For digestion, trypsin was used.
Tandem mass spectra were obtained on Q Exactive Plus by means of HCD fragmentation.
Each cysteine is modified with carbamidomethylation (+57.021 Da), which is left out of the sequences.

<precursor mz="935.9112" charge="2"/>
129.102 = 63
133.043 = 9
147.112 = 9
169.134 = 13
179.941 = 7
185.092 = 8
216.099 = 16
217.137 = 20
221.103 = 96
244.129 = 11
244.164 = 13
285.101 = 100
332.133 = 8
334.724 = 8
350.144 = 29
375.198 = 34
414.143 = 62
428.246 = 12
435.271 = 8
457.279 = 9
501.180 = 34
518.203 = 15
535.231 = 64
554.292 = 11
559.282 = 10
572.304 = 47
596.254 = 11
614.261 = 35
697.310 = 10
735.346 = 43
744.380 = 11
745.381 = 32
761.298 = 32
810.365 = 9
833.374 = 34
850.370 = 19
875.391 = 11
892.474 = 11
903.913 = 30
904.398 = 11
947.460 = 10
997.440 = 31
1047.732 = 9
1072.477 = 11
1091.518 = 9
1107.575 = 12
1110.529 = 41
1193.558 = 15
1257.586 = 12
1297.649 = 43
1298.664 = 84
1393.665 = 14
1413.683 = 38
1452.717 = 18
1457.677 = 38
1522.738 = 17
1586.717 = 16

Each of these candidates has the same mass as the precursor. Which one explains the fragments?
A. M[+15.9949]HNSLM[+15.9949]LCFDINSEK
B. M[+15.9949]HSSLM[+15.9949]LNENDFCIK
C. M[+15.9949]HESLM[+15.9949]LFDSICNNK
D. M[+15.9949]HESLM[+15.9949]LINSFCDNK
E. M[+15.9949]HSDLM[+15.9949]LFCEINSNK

M[+15.9949]HESLM[+15.9949]LFDSICNNK, labeled C. Matching the b and y ions to the spectrum gives 3 for A, 3 for B, 14 for C, 10 for D and 3 for E.

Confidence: very high
Fragment ions: 129.102 -> y1-H2O; 133.043 -> imm. C(cam); 147.112 -> y1; 221.103 -> b2-CH4SO; 244.129 -> y2-NH3; 285.101 -> b2; 350.144 -> b3-CH4SO; 375.198 -> y3; 414.143 -> b3; 501.180 -> b4; 518.203 -> y4-NH3; 535.231 -> y4; 596.254 -> b5-H2O; 614.261 -> b5; 735.346 -> y6; 761.298 -> b6; 850.370 -> y7; 903.913 -> precursor-CH4SO++; 997.440 -> y8; 1072.477 -> b9-CH4SO; 1110.529 -> y9; 1193.558 -> y10-CH4SO; 1457.677 -> y12; 1586.717 -> y13